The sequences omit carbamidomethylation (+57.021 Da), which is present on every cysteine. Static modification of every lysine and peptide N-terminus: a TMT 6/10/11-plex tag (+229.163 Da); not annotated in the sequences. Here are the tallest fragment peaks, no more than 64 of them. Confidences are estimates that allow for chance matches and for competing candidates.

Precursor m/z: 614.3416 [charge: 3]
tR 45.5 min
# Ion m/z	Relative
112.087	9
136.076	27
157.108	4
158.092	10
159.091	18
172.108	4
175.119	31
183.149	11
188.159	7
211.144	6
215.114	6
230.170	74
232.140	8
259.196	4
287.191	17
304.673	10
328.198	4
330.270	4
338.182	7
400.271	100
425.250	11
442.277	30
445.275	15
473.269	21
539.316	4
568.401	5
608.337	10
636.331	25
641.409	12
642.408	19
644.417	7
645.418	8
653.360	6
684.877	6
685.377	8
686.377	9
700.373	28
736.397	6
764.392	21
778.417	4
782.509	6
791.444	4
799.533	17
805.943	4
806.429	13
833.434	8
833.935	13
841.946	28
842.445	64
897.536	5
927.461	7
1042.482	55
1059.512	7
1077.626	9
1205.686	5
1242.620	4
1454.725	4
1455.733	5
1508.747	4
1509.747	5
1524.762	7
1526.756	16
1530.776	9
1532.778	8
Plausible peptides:
#1 GWYQYDKPLGR	99%
Modified residues: only the fixed ones
Elemental formula: C81[13C]8H131N19[15N]2O21
Matched intensity: 68%
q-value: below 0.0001
Taxon: Mus musculus
Precursor neutral mass: 1840.003 Da
Order taken from the database: P8-L9
Ions assigned: Imm-R-NH3 = 112.09, Imm-Y = 136.08, y1-H2O = 157.11, y1-NH3 = 158.09, Imm-W = 159.09, y1 = 175.12, int PL-CO = 183.15, int PL = 211.14, y2-NH3 = 215.11, cleaved tag = 230.17, y2 = 232.14, a1 = 259.20, b1 = 287.19, y3-NH3 = 328.20, y5²⁺ = 400.27, y4-NH3 = 425.25, y4 = 442.28, a2 = 445.28, b2 = 473.27, y7²⁺ = 539.32, int KPL = 568.40, prec-H2O³⁺ = 608.34, b3 = 636.33, y9²⁺ = 684.88, y9²⁺ 13C = 685.38, b7²⁺ = 700.37, a4 = 736.40, b4 = 764.39, y5-NH3 = 782.51, y5 = 799.53, y6-NH3 = 897.54, b5 = 927.46, b6 = 1042.48, y7 = 1077.63, y8 = 1205.69

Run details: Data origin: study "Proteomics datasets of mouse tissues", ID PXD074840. Taxon: Mus musculus. Conditions of this sample: strain: C57BL/6N; sex: male and female mixed in TMT set. Digestion protease: trypsin. These are HCD spectra acquired on Orbitrap Exploris 240.